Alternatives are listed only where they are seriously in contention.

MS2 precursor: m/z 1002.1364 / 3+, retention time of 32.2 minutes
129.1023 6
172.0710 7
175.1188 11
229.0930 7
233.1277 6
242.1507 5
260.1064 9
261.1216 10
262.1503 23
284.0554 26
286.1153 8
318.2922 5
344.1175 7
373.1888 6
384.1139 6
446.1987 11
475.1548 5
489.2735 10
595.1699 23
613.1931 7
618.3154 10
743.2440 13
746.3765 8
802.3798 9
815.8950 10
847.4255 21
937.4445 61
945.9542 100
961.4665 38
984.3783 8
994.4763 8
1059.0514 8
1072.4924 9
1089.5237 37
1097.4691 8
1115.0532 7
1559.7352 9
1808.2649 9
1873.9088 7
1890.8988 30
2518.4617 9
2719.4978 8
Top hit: NGNDNNMQLLPYANNNKQNTQENISR
P(correct): 0.99
Modifications: none
Calculated mass: 3003.3853 Da
Bond coverage: 13 of 25
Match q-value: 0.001
Organism: Plasmodium falciparum
Observed mass: 3003.387 Da
Residues the ladder does not order: N1-G2, D4-L10, P11-Y12, N14-K17, N23-I24
Fragment annotation: y1 +R at 175.1188 | y2 +S at 262.1503 | y4 +NI at 489.2735 | y5 +E at 618.3154 | y6 +Q at 746.3765 | y7 +T at 847.4255 | y8 +N at 961.4665 | y9 +Q at 1089.5237 | y13 at 1559.7352 | y14++ +A at 815.8950 | y16 +PY at 1890.8988 | y16++ at 945.9542 | b2 +NG at 172.0710 | b3 +N at 286.1153 | y9-NH3 at 1072.4924 | y16-NH3++ at 937.4445 | b4-NH3 at 384.1139 | b7-NH3 at 743.2440 | b9-NH3 at 984.3783 | b10-NH3 at 1097.4691 | internal NN at 229.0930 | internal PY-CO at 233.1277 | internal QL at 242.1507 | internal MQ at 260.1064 | internal PY at 261.1216 | internal NDN at 344.1175 | internal MQL at 373.1888 | internal PYAN at 446.1987

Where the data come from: Taxon: Plasmodium falciparum 3D7. Sample conditions: material: infected red blood cells, mid-trophozoite stage; genotype: PTP7-GFP endogenous tag; treatment: GFP-Trap pull-down of PTP7-GFP; time: mid-trophozoite stage; medium: RPMI 1640 with human serum and AlbuMAX II, human red blood cells; extract: co-immunoprecipitation eluate (GFP-Trap). The proteins were cleaved with trypsin. MS/MS acquired on Q Exactive HF.